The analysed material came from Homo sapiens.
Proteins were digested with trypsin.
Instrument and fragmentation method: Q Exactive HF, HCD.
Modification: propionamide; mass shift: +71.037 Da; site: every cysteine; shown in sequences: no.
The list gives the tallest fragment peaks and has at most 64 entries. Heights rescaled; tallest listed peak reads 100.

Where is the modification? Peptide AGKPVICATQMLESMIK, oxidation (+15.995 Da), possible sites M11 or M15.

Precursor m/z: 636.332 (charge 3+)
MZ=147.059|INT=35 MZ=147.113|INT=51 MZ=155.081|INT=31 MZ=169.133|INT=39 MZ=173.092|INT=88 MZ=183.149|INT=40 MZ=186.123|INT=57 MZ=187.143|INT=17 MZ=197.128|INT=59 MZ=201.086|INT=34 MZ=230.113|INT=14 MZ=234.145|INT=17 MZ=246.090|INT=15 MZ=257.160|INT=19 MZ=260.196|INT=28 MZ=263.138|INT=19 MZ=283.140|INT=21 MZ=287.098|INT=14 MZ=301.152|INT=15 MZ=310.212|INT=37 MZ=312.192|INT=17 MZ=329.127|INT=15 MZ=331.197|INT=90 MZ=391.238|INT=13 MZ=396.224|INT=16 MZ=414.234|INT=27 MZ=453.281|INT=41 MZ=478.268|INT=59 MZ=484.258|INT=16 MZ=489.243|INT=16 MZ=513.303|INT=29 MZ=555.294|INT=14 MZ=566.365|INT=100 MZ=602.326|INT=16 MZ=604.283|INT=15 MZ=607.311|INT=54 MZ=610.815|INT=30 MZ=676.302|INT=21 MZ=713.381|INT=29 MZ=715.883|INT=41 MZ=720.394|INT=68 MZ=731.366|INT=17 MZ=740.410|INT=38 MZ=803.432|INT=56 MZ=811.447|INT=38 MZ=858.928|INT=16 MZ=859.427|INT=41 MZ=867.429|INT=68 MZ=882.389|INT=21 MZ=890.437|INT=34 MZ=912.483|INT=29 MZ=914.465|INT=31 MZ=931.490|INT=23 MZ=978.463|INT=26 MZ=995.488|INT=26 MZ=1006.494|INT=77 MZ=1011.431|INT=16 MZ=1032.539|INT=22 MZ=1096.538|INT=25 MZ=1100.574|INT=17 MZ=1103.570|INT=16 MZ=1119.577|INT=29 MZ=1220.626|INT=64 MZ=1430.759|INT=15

Modified at M11: AGKPVICATQM[+15.9949]LESMIK. Checked against y4 at 478.268, y5 at 607.311 and y6 at 720.394: M11 fits, no fit for M15.

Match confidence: 0.99
Matched peaks: [(147.113, "y1"), (257.160, "b3"), (260.196, "y2"), (283.140, "internal ATQ-H2O"), (301.152, "internal ATQ"), (310.212, "internal PVI"), (391.238, "y3"), (453.281, "b5"), (478.268, "y4"), (484.258, "internal PVIC"), (489.243, "y8-H2O++"), (555.294, "internal PVICA"), (566.365, "b6"), (607.311, "y5"), (720.394, "y6"), (740.410, "b7"), (803.432, "y7-CH4SO"), (811.447, "b8"), (867.429, "y7"), (931.490, "y8-CH4SO"), (978.463, "y8-NH3"), (995.488, "y8"), (1032.539, "y9-CH4SO"), (1096.538, "y9"), (1103.570, "y10-CH4SO")]